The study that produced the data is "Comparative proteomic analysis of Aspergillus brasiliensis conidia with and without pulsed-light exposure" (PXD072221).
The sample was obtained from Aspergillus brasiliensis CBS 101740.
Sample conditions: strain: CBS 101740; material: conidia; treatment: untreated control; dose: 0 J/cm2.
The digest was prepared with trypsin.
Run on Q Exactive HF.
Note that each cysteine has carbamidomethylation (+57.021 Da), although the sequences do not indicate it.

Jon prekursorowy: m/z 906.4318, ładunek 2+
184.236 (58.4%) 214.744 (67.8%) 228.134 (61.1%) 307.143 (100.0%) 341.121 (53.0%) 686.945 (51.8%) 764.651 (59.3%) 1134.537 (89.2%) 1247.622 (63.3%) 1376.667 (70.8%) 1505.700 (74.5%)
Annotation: y2 +CK at 307.143; b10 at 1134.537; b11 +L at 1247.622; b12 +E at 1376.667; b13 +E at 1505.700
Peptide call: LTRFESEEAALEECK
Match confidence: probable
Mods: only the fixed ones
Molecular formula: C76H122N20O29S
Monoisotopic mass: 1810.8407 Da
Mass error: +4.6 ppm
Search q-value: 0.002
Source protein: Obg-like ATPase 1 (ASPBRDRAFT_122179, A0A1L9UQP3)
Organism: Aspergillus brasiliensis
Neutral mass: 1810.849 Da
Order not shown by the fragments: L1-A10, C14-K15